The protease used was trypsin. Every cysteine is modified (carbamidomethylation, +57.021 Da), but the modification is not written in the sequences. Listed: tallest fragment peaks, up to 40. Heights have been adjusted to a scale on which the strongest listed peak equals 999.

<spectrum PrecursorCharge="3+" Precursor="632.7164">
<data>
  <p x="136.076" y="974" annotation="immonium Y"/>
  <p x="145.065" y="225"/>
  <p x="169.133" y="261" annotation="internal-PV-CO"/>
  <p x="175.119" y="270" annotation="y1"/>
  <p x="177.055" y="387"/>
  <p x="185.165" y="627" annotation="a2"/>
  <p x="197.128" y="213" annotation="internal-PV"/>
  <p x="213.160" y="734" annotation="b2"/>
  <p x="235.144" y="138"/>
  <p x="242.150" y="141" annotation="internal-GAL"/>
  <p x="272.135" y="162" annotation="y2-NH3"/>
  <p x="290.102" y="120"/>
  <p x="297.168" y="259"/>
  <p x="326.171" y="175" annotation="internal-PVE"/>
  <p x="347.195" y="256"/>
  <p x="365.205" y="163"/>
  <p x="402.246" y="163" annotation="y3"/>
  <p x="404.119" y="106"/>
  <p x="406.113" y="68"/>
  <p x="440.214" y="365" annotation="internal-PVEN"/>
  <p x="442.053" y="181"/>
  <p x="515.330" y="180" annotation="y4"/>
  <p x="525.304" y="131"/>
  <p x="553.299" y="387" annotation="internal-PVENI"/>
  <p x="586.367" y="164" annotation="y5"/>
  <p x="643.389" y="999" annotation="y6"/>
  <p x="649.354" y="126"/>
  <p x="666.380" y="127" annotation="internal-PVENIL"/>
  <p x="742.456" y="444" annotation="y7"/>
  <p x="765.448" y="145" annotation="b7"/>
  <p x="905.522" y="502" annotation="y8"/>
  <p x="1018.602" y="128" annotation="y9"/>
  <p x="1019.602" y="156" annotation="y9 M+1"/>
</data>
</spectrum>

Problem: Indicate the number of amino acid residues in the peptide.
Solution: Peptide length = 17 residues.

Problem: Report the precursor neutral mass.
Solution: From (m/z − 1.00728) × 3 we get 1895.127 Da.

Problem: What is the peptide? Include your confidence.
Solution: VLLPVENILYVGALLNR
Probability correct: 99%
Other contenders: n/a

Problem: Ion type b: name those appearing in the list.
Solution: b2 and b7.

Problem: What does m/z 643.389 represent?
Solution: m/z 643.389 corresponds to y6, i.e. the last 6 residues (GALLNR), charge 1+.

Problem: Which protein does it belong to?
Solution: Pancreatic secretory granule membrane major glycoprotein GP2 (Gp2, P19218), residues 365 to 381.